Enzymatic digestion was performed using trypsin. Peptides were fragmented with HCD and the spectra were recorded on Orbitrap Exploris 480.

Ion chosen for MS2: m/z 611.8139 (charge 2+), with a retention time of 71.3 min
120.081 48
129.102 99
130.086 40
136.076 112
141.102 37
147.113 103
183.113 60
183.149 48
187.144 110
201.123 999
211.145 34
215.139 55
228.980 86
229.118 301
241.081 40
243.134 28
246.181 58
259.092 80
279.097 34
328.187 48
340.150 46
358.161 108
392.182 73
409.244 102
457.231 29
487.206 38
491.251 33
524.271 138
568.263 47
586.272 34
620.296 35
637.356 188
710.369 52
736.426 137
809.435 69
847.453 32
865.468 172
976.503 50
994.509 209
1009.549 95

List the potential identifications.
DLEEVLDYVK (confident, 99%)

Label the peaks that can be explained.
y1-H2O	129.102
y1-NH3	130.086
imm Y	136.076
y1	147.113
a2	201.123
internal LE-CO	215.139
b2	229.118
internal EE-H2O	241.081
internal LE	243.134
y2	246.181
internal EE	259.092
internal DY	279.097
internal VLD	328.187
b3-H2O	340.150
b3	358.161
internal LDY	392.182
y3	409.244
internal EVLD	457.231
b4	487.206
internal VLDY	491.251
y4	524.271
b5-H2O	568.263
b5	586.272
y5	637.356
y6	736.426
y7-H2O	847.453
y7	865.468
y8-H2O	976.503
y8	994.509

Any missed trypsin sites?
Missed sites: 0.